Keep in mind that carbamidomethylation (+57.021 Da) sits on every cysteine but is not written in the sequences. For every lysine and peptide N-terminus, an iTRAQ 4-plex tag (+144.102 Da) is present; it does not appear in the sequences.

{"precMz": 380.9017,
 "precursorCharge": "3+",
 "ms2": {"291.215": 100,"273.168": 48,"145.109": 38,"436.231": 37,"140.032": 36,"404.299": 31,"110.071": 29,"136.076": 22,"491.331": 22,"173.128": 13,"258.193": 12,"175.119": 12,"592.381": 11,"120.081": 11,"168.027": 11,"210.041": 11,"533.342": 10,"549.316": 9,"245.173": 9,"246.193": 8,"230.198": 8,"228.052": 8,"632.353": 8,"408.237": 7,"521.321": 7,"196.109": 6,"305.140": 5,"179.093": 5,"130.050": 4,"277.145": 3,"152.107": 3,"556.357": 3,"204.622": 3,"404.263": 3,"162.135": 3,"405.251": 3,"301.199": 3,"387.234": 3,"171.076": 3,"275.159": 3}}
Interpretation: QYLTSLK (secure)
Calculated monoisotopic mass: 1139.6794 Da | Precursor mass error: +3.4 ppm | Share of listed intensity explained: 60% | Organism: Mus musculus | Observed mass: 1139.683 Da
Peak annotations:
136.076: imm. Y
145.109: intact tag
245.173: a1
273.168: b1
291.215: y1
404.299: y2
408.237: a2
436.231: b2
491.331: y3
521.321: a3
549.316: b3
592.381: y4
632.353: b4-H2O

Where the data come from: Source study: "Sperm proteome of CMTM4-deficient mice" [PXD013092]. Sample from Mus musculus. The sample: material: sperm; itraq mix: Cmtm4 knockout and wild type. Digestion protease: trypsin. Run on Q Exactive.